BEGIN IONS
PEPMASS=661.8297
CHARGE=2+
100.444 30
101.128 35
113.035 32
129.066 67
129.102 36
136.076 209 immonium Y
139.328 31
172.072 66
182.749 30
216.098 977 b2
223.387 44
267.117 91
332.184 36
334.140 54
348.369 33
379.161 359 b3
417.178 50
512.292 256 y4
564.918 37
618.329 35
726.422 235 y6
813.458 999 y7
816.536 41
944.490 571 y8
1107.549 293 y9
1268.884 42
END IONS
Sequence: TNYMSTISHLR
Estimated probability: 99%
Elemental formula: C56H91N17O18S
Calculated monoisotopic mass: 1321.6449 Da
Mass error: -0.0 ppm
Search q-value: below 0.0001
Protein match: DNA-directed RNA polymerase subunit beta (rpoB, A0A060HG39)
Location: 385-395
Residues whose order the peaks leave open: T1-N2, T6-I7, S8-R11

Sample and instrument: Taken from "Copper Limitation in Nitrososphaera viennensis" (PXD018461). The analysed material came from Nitrososphaera viennensis EN76. Experimental condition: strain: EN76; material: cells; treatment: copper limitation (TETA chelator); time: 13 days; extract: TRIzol protein extract. Proteins were digested with trypsin. Data acquired on Q Exactive Plus. Fragment peaks have been charge-reduced to 1+ wherever their charge could be determined.